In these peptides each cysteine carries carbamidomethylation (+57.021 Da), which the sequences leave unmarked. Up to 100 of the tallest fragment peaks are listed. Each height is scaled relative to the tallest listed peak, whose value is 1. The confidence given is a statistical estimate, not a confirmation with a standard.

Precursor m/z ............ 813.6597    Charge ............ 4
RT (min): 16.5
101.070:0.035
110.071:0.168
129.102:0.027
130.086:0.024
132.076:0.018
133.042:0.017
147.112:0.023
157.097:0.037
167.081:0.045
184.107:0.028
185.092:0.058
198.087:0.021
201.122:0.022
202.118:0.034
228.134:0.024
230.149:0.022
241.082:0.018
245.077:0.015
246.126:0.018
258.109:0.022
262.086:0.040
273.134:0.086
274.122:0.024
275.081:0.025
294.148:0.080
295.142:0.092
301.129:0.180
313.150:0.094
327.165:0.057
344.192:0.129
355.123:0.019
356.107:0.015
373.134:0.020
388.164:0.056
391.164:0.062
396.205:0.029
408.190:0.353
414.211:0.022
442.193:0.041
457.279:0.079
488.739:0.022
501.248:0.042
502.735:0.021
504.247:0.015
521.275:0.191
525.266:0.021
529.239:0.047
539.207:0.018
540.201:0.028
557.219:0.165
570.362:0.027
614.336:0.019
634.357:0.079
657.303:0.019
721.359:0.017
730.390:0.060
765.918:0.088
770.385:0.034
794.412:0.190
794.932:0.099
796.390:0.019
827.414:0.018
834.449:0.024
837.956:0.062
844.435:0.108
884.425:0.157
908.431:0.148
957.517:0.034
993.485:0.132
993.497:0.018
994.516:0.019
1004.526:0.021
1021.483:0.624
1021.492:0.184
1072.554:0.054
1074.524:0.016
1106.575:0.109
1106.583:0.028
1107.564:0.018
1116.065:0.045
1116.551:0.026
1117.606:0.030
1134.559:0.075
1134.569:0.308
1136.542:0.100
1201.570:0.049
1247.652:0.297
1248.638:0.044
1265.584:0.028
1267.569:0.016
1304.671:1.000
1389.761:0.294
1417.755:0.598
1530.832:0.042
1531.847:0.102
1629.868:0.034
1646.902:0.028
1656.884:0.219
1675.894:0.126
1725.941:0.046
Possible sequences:
1. HYLDQLNHILGILGSPSQEDLNCIINM[+15.9949]K: 99%
Mods: oxidation on M27; Chemical formula: C141H227N39O45S2; Mass error: -0.5 ppm; Share of listed intensity explained: 82%; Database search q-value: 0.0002; Observed mass: 3250.610 Da; Residues whose order the peaks leave open: H1-Y2, G14-S15, P16-Q18, N22-C23
Peak identities:
147.112 → y1
294.148 → y2
408.190 → y3
521.275 → y4
634.357 → y5
908.431 → y7
1136.542 → y9
1265.584 → y10
301.129 → b2
414.211 → b3
529.239 → b4
657.303 → b5
770.385 → b6
884.425 → b7
1021.483 → b8
1134.569 → b9
1247.652 → b10
1304.671 → b11
1417.755 → b12
1530.832 → b13
765.918 → b13++
837.956 → b15++
1116.065 → b20++
129.102 → y1-H2O
130.086 → y1-NH3
230.149 → y2-CH4SO
344.192 → y3-CH4SO
391.164 → y3-NH3
457.279 → y4-CH4SO
504.247 → y4-NH3
570.362 → y5-CH4SO
730.390 → y6-CH4SO
844.435 → y7-CH4SO
957.517 → y8-CH4SO
396.205 → b3-H2O
502.735 → b8-NH3++
1116.551 → b9-H2O
1656.884 → b15-H2O
273.134 → a2
501.248 → a4
993.485 → a8
1106.575 → a9
1389.761 → a12
157.097 → int. SP-CO
167.081 → int. SP-H2O
185.092 → int. SP
228.134 → int. LN
245.077 → int. ED
246.126 → int. CI-CO
258.109 → int. QE
262.086 → int. NM[+15.9949]
274.122 → int. CI
275.081 → int. NC
295.142 → int. PSQ-H2O
313.150 → int. PSQ
355.123 → int. QED-H2O
373.134 → int. QED
388.164 → int. LNC
442.193 → int. PSQE
557.219 → int. PSQED
101.070 → Q immonium
110.071 → H immonium
133.042 → C(cam) immonium

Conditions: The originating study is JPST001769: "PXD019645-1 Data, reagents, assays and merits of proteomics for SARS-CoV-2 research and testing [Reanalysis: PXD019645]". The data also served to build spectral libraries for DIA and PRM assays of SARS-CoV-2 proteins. Proteolytic enzyme: trypsin. Spectra from Orbitrap Fusion Lumos.